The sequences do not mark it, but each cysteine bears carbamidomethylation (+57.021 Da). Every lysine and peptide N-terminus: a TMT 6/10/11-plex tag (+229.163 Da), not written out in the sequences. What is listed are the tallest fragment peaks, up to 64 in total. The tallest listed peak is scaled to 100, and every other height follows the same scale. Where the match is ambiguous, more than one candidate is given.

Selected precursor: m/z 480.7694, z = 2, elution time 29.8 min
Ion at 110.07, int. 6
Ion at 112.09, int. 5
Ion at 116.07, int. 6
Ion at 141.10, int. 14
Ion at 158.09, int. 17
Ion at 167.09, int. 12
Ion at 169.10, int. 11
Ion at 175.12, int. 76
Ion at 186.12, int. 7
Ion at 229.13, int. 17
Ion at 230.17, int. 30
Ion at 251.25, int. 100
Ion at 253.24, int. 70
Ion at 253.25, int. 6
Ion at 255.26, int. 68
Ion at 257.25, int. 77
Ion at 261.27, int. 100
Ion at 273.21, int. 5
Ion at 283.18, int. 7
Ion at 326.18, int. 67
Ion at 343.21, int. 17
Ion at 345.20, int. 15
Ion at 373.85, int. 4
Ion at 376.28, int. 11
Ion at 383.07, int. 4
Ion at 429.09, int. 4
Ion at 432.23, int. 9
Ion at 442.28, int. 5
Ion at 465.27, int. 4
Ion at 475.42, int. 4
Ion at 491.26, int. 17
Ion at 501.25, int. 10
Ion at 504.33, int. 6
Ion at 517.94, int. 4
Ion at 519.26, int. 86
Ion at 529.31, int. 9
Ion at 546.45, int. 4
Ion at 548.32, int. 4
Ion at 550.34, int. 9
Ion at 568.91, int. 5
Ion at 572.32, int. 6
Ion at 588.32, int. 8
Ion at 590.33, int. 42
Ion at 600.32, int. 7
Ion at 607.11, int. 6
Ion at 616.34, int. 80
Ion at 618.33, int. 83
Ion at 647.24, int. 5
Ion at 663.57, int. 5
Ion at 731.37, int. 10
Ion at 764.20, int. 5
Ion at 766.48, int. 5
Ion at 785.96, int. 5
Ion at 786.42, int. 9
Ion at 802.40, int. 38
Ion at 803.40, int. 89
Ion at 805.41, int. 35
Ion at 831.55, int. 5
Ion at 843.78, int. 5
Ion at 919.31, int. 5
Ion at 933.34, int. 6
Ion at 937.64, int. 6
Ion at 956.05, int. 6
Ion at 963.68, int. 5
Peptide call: DSSVPAR [98%]
Mods: only the fixed ones | Molecular formula: C37[13C]4H70N11[15N]O14 | Calculated mass: 959.5239 Da | Share of listed intensity explained: 43% | Bonds covered: 5 of 6 | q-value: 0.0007 | Protein match: Cleavage and polyadenylation specificity factor subunit 5 (MGAL_10B010770, A0A8B6C639) | Residues: 59-65 | Observed mass: 959.524 Da
Assigned peaks: 112.09 imm R-NH3, 158.09 y1-NH3, 175.12 y1, 229.13 y2-NH3, 230.17 whole tag, 326.18 y3-NH3, 343.21 y3, 345.20 b1, 432.23 b2, 442.28 y4, 491.26 a3, 501.25 b3-H2O, 519.26 b3, 529.31 y5, 590.33 a4, 600.32 b4-H2O, 616.34 y6, 618.33 b4, 786.42 b6

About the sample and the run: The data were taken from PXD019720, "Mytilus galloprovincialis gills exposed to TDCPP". The sample originates from Mytilus galloprovincialis. Sample conditions: run type: fraction series; material: gills; mixed conditions: control, solvent control (acetone) and TDCPP 10 µg/L at 7 and 28 days; extract: high pH reversed-phase peptide fraction; fraction: fraction 1. Peptides were produced with trypsin as the protease. Recorded on LTQ Orbitrap Elite.